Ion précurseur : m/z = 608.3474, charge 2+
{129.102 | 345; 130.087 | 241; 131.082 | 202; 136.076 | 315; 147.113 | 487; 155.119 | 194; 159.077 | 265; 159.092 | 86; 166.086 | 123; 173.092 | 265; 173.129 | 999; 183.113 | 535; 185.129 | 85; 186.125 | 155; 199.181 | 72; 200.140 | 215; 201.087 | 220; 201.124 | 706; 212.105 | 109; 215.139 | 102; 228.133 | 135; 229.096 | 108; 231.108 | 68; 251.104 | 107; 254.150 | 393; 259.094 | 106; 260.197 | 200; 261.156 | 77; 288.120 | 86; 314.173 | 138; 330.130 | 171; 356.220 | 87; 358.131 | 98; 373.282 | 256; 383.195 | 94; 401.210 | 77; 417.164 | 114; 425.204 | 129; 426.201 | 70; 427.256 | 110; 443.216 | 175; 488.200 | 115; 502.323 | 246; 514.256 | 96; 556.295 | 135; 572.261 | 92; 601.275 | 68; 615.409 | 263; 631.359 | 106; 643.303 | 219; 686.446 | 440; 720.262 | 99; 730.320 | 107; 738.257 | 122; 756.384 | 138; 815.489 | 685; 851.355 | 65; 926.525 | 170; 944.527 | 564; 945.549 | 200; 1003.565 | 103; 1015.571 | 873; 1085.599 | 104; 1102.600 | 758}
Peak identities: y1 = 147.113; y2 = 260.197; y3 = 373.282; y4 = 502.323; y5 = 615.409; y6 = 686.446; y7 = 815.489; y8 = 944.527; y9 = 1015.571; y10 = 1102.600; b2 = 201.124; b4 = 401.210; b6 = 601.275; y1-H2O = 129.102; y1-NH3 = 130.087; y8-H2O = 926.525; b2-H2O = 183.113; b3-H2O = 254.150; b4-H2O = 383.195; a2 = 173.129; internal SA-CO = 131.082; internal SA = 159.077; internal AE-CO = 173.092; internal AL = 185.129; internal AE = 201.087; internal EE = 259.094; internal SAE = 288.120; internal EAL = 314.173; internal AEE = 330.130; internal LEI = 356.220; internal SAEE = 417.164; internal ALEI = 427.256; internal EEAL = 443.216
Likeliest peptide: LSAEEALEILK
Estimated confidence: 0.99
PTMs: none
Molecular formula: C54H94N12O19
Neutral mass: 1214.680 Da
Stretches of unproven order: none

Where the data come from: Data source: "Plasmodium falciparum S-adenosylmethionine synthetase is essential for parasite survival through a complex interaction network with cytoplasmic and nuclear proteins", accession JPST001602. The sample: organism: Plasmodium falciparum; strain: NF54; extract: streptavidin pull-down of biotinylated proteins; method: nanoLC-MS/MS Orbitrap Exploris 480 DDA positive mode. Digested with trypsin. For these spectra the fragmentation method was HCD.